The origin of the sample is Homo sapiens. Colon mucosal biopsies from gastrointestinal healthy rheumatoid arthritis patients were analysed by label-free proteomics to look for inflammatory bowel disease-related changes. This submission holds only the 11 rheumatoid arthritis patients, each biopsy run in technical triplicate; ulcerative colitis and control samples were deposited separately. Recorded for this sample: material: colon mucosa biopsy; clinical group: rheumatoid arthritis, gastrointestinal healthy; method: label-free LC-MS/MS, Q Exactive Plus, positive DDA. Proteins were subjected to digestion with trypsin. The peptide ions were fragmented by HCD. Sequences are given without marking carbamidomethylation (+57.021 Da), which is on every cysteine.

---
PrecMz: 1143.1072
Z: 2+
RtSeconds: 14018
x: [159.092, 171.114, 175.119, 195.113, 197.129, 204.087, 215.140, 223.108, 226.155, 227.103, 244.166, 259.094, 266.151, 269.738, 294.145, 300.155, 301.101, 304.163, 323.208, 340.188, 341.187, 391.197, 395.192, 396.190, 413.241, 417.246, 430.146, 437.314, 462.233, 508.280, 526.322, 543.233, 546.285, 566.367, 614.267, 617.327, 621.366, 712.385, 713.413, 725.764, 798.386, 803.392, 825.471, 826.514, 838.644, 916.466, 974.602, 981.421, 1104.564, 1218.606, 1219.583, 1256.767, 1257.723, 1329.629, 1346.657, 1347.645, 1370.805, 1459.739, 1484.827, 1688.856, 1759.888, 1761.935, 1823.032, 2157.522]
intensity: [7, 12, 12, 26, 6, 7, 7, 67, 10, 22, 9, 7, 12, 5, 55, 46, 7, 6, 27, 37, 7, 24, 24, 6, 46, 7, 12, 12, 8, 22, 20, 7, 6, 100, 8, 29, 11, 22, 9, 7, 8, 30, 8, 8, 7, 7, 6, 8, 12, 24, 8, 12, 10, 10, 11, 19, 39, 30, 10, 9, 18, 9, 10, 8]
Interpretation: AVEILADIIQNSTLGEAEIER with an M+1 precursor
ID confidence: probable, 85%
Chemical formula: C98H166N26O36
Bonds covered: 16 of 20
From protein: Mitochondrial-processing peptidase subunit beta (PMPCB, O75439)
Species: Homo sapiens
Neutral mass: 2284.200 Da (M+1 peak)
Order not fixed by the main ion series: A1-V2, A6-D7, S12-T13, G15-E16
Annotation: 171.114 (b2), 175.119 (y1), 300.155 (b3), 304.163 (y2), 413.241 (b4), 417.246 (y3), 526.322 (b5), 546.285 (y4), 617.327 (y5), 712.385 (b7), 803.392 (y7), 825.471 (b8), 916.466 (y8), 1104.564 (y10), 1218.606 (y11), 1329.629 (y12-NH3), 1346.657 (y12), 1459.739 (y13)